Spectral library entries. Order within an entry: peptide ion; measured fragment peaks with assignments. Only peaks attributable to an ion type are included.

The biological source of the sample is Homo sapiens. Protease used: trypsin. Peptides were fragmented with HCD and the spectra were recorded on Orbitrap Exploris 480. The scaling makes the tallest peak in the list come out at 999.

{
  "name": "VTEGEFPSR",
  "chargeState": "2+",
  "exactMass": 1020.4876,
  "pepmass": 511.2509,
  "mz": [120.081, 173.128, 175.119, 183.113, 201.123, 203.103, 231.098, 288.117, 312.157, 316.114, 342.178, 359.204, 489.249, 506.273, 635.320, 692.337, 803.370, 821.379, 922.429],
  "intensity": [263, 695, 215, 350, 290, 168, 164, 77, 77, 95, 172, 399, 66, 471, 80, 862, 144, 999, 427],
  "ann": ["F immonium", "a2", "y1", "b2-18", "b2", "int TE-28", "int TE", "int TEG", "b3-18", "int EGE", "y3-17", "y3", "y4-17", "y4", "y5", "y6", "y7-18", "y7", "y8"]
}
Reliability: 0.99

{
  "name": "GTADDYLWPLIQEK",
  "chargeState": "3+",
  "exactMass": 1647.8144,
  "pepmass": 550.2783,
  "mz": [129.102, 136.076, 147.113, 159.092, 211.144, 242.150, 258.144, 276.155, 279.097, 302.099, 364.221, 386.204, 387.186, 404.214, 442.157, 452.286, 465.161, 517.298, 581.328, 605.221, 623.232, 630.383, 718.305, 727.435, 736.316, 913.515, 1026.591],
  "intensity": [345, 172, 163, 999, 195, 38, 37, 50, 50, 94, 220, 82, 88, 83, 46, 62, 36, 193, 58, 54, 34, 122, 54, 593, 29, 69, 13],
  "ann": ["y1-18", "Y immonium", "y1", "W immonium", "int PL", "int IQ", "y2-18", "y2", "int DY", "int ADD", "y6^2", "y3-18", "y3-17", "y3", "b5-18", "int PLIQ", "int ADDY", "y4", "int PLIQE", "b6-18", "b6", "y5", "b7-18", "y6", "b7", "y7", "y8"]
}
Reliability: 0.99

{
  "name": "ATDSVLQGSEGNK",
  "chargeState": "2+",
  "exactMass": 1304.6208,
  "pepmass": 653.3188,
  "mz": [129.102, 145.097, 155.082, 173.092, 203.066, 242.150, 270.108, 284.124, 286.104, 288.119, 302.135, 304.114, 318.177, 357.141, 375.152, 447.220, 456.208, 534.250, 569.292, 573.266, 591.274, 701.324, 702.307, 719.332, 814.405, 815.392, 832.416, 931.485, 1001.496, 1018.518, 1115.535, 1116.522, 1133.543],
  "intensity": [193, 259, 145, 304, 73, 58, 177, 135, 107, 93, 66, 72, 172, 336, 206, 91, 189, 105, 44, 35, 663, 110, 340, 399, 38, 50, 999, 211, 22, 169, 37, 27, 230],
  "ann": ["y1-18", "a2", "b2-18", "b2", "int DS", "int LQ", "b3-18", "int DSV-18", "int TDS-18", "b3", "int DSV", "int TDS", "y3", "b4-18", "b4", "y4", "b5-18", "y5", "b6-18", "y6-18", "y6", "y7-18", "y7-17", "y7", "y8-18", "y8-17", "y8", "y9", "y10-17", "y10", "y11-18", "y11-17", "y11"]
}
Reliability: 0.99

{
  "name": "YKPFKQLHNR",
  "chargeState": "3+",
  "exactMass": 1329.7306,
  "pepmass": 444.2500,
  "mz": [136.076, 175.119, 347.199, 373.224, 398.233, 426.221, 471.767, 501.283, 511.780, 520.294, 539.306, 650.336, 667.365, 778.433, 795.459, 942.528],
  "intensity": [553, 209, 115, 66, 401, 300, 320, 85, 106, 999, 382, 120, 666, 54, 587, 292],
  "ann": ["Y immonium", "y1", "y8^3", "int KPF", "y6^2", "y3", "y7^2", "int PFKQ", "y8-17^2", "y8^2", "y4", "y5-17", "y5", "y6-17", "y6", "y7"]
}
Reliability: 0.99

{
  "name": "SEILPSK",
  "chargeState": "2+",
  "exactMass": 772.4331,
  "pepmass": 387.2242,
  "mz": [129.102, 147.113, 183.149, 189.087, 211.144, 217.082, 234.145, 298.176, 324.227, 411.259, 426.272, 444.282, 539.356, 557.366, 668.398, 686.411],
  "intensity": [603, 151, 267, 450, 233, 485, 634, 173, 38, 48, 66, 999, 71, 393, 77, 17],
  "ann": ["y1-18", "y1", "int LP-28", "a2", "int LP", "b2", "y2", "int LPS", "int ILP", "int ILPS", "y4-18", "y4", "y5-18", "y5", "y6-18", "y6"]
}
Reliability: 0.85
Could also be: SELIPSK [0.10]